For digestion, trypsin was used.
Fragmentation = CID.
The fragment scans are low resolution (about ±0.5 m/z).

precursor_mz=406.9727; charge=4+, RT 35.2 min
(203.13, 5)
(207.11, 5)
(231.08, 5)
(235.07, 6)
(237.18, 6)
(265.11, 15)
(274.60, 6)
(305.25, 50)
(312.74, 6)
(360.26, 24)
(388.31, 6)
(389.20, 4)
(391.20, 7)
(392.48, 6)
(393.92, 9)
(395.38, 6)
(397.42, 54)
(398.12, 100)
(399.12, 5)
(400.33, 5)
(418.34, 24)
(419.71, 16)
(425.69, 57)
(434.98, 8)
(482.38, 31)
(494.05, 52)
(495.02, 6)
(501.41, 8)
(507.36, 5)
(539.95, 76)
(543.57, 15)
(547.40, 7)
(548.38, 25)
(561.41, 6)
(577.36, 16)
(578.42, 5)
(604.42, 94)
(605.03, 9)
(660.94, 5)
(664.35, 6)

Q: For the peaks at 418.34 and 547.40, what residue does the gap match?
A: The match is glutamate (E): gap 129.06, residue mass 129.04.

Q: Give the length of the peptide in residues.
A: Number of residues: 15.

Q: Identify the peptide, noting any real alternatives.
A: LRSEGLHAVDEIKAS (high)

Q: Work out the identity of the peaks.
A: [(305.25, "y3"), (360.26, "b10+++"), (397.42, "b7++"), (400.33, "y4-H2O"), (418.34, "y4"), (482.38, "b9++"), (539.95, "b10++"), (543.57, "b5"), (547.40, "y5"), (604.42, "b11++"), (660.94, "b12++")]

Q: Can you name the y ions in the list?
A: y3, y4 and y5.

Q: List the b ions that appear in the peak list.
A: b5, b7, b9, b10, b11 and b12.

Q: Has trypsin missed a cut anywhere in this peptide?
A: The enzyme failed to cut after R2 and K13, giving a count of 2.

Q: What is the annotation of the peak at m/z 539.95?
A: m/z 539.95 is due to b10++, that is, the first 10 residues (LRSEGLHAVD), charge 2+.